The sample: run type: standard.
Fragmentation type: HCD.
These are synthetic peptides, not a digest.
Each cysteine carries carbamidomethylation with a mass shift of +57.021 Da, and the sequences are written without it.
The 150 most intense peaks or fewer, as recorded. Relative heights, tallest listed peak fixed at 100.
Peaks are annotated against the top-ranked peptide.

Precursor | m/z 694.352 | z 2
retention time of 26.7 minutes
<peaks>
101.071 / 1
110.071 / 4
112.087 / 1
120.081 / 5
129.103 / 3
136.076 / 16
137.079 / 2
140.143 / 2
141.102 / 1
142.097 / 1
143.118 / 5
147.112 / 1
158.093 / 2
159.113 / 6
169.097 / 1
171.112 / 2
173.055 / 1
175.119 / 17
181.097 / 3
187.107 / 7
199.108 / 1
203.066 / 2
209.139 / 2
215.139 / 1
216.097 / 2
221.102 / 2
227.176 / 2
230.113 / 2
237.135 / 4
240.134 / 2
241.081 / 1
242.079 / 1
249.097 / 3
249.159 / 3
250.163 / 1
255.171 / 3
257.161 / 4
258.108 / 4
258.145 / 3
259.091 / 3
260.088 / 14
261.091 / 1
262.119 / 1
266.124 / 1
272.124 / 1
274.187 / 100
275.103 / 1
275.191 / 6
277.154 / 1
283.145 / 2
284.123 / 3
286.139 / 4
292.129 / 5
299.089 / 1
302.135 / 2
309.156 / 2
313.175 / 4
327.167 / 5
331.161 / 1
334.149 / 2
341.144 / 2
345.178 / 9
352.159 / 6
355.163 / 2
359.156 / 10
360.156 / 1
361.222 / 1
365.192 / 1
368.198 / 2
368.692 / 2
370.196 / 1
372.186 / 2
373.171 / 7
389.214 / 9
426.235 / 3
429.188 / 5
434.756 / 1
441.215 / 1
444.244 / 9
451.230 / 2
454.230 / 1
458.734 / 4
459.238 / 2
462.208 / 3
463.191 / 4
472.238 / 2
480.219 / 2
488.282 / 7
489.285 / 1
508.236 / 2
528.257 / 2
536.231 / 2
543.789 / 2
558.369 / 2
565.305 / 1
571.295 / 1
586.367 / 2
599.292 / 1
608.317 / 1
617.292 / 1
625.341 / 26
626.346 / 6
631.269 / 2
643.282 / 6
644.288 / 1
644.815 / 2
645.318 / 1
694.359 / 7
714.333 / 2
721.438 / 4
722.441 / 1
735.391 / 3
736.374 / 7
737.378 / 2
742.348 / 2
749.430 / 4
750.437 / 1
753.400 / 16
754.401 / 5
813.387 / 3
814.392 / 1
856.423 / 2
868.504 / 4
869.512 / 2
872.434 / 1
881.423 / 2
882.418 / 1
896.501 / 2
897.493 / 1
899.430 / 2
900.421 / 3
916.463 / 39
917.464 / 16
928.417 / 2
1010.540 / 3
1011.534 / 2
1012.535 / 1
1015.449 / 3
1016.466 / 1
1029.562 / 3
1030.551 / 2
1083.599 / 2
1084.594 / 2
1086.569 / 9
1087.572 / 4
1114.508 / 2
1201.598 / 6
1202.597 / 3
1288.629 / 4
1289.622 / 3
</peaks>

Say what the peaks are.
175.12 [y1 +R], 274.19 [y2 +V], 389.21 [y3 +D], 488.28 [y4 +V], 625.34 [y5 +H], 753.40 [y6 +Q], 916.46 [y7 +Y], 458.73 [y7(2+)], 1086.57 [y9 +GI], 543.79 [y9(2+)], 1201.60 [y10 +D], 1288.63 [y11 +S], 644.82 [y11(2+)], 187.11 [b2 +VS], 302.14 [b3 +D], 359.16 [b4 +G], 472.24 [b5 +I], 900.42 [b8 +YQH], 1114.51 [b10 +VD], 158.09 [y1-17], 257.16 [y2-17], 372.19 [y3-17], 608.32 [y5-17], 735.39 [y6-18], 736.37 [y6-17], 368.20 [y6-18(2+)], 368.69 [y6-17(2+)], 899.43 [y7-17], 169.10 [b2-18], 284.12 [b3-18], 341.14 [b4-18], 454.23 [b5-18], 617.29 [b6-18], 159.11 [a2], 331.16 [a4], 444.24 [a5], 143.12 [int(GI-28)], 171.11 [int(GI)], 173.06 [int(DG)], 203.07 [int(SD)], 209.14 [int(HV-28)], 237.14 [int(HV)], 242.08 [int(SDG-18)], 249.16 [int(IY-28)], 260.09 [int(SDG)], 266.12 [int(QH)], 277.15 [int(IY)], 286.14 [int(DGI)], 292.13 [int(YQ)], 352.16 [int(HVD)], 365.19 [int(QHV)], 373.17 [int(SDGI)], 429.19 [int(YQH)], 451.23 [int(HVDV)], 480.22 [int(QHVD)], 528.26 [int(YQHV)], 101.07 [imm Q], 110.07 [imm H], 112.09 [imm R-17], 136.08 [imm Y], 137.08 [imm Y iso1], 261.09 [int(SDG) iso1], 275.19 [y2 iso1], 360.16 [b4 iso1], 459.24 [y7(2+) iso1], 489.29 [y4 iso1], 626.35 [y5 iso1], 645.32 [y11(2+) iso1], 737.38 [y6-17 iso1], 754.40 [y6 iso1], 917.46 [y7 iso1], 1087.57 [y9 iso1], 1202.60 [y10 iso1], 1289.62 [y11 iso1]

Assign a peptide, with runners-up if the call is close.
VSDGIYQHVDVR
How sure: 99%
Other contenders: none

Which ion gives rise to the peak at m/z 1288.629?
The ion at m/z 1288.629 is y11, corresponding to the last 11 residues (SDGIYQHVDVR), charge 1+.

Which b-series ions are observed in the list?
b2, b3, b4, b5, b8 and b10.